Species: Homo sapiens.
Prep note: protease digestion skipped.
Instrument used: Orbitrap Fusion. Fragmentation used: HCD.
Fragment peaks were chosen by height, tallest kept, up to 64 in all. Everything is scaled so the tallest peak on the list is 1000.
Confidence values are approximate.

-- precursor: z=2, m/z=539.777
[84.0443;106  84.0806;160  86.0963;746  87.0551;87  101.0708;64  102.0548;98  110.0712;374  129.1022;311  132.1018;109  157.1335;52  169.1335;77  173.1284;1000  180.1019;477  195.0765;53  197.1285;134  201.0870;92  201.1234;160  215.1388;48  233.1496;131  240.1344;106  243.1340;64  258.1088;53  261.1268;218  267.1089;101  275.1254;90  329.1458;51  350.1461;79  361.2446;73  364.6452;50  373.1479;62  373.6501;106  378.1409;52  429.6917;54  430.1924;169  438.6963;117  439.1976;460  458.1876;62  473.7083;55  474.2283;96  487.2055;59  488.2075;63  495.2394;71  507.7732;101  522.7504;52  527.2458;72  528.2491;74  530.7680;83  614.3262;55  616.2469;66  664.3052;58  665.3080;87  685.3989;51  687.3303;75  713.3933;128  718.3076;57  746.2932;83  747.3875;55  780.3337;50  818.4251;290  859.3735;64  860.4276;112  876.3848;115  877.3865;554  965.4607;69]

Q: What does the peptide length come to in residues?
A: Length: 9 residues.

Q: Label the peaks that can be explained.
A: y1 +L at 132.10, y2 +T at 233.15, y3 +K at 361.24, y6 +EQE at 747.39, y7 +A at 818.43, y8 +M(ox) at 965.46, b2 +LM(ox) at 261.13, b6 at 718.31, b8^2 +KT at 474.23, y2-18 at 215.14, b2-64 at 197.13, prec-64^2 at 507.77, prec-18^2 at 530.77, internal AEQ at 329.15, internal AEQE at 458.19, imm E-18 at 84.04, imm K-17 at 84.08, imm L/I at 86.10, imm Q at 101.07, imm E at 102.05

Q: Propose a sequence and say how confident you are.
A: LM(ox)AEQEKTL
Probability: 0.99

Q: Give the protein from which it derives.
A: Guanylate-binding protein 2 (GBP2, P32456), residues 540 to 548.

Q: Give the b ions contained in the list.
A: b2, b6 and b8.